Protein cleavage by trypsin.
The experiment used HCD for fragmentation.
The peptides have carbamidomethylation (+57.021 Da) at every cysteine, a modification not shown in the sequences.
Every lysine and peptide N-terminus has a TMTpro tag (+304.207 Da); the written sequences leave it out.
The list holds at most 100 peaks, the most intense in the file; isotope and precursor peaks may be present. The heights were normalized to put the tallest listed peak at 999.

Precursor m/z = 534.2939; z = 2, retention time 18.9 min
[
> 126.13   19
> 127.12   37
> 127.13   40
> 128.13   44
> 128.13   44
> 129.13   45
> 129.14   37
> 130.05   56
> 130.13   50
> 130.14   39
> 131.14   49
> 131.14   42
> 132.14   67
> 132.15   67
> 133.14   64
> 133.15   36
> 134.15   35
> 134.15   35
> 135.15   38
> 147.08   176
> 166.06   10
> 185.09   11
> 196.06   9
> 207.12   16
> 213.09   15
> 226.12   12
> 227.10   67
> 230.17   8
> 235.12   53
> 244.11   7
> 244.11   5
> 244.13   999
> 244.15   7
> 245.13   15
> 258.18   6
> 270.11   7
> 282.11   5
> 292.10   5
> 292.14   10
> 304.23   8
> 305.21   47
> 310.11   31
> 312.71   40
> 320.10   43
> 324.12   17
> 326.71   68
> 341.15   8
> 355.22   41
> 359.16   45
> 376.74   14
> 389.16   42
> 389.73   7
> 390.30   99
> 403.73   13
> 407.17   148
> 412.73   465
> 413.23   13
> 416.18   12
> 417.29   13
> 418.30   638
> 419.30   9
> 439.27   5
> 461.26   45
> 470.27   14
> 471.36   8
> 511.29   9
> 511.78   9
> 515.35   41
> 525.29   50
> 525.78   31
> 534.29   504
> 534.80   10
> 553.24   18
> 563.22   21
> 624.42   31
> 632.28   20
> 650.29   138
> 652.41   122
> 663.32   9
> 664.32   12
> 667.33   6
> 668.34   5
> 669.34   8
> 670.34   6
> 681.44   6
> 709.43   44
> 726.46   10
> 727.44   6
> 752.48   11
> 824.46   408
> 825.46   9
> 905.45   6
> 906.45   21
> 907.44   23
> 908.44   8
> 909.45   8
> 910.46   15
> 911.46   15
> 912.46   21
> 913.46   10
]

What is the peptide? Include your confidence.
IPHGDPQ (0.99)

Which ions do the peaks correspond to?
147.08: y1 +Q, 244.13: y2 +P, 359.16: y3 +D, 416.18: y4 +G, 553.24: y5 +H, 650.29: y6 +P, 418.30: b1 +I, 515.35: b2 +P, 652.41: b3 +H, 709.43: b4 +G, 355.22: b4²⁺, 824.46: b5 +D, 412.73: b5²⁺, 461.26: b6²⁺ +P, 226.12: y2-H2O, 227.10: y2-NH3, 341.15: y3-H2O, 632.28: y6-H2O, 403.73: b5-H2O²⁺, 390.30: a1, 624.42: a3, 681.44: a4, 525.29: parent-H2O²⁺, 525.78: parent-NH3²⁺, 534.29: parent²⁺, 185.09: internal DP-CO, 207.12: internal PH-CO, 213.09: internal DP, 235.12: internal PH, 270.11: internal GDP, 292.14: internal PHG, 310.11: internal HGD, 407.17: internal PHGD, 305.21: cleaved tag, 126.13: reporter, 127.12: reporter, 127.13: reporter, 128.13: reporter, 128.13: reporter, 129.13: reporter, 129.14: reporter, 130.13: reporter, 130.14: reporter, 131.14: reporter, 131.14: reporter, 132.14: reporter, 132.15: reporter, 133.14: reporter, 133.15: reporter, 134.15: reporter, 134.15: reporter, 135.15: reporter, 245.13: y2 isotope, 413.23: b5²⁺ isotope, 419.30: b1 isotope, 534.80: parent²⁺ isotope, 825.46: b5 isotope

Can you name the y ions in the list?
y1, y2, y3, y4, y5 and y6.

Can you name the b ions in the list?
b1, b2, b3, b4, b5 and b6.

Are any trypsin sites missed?
There are none.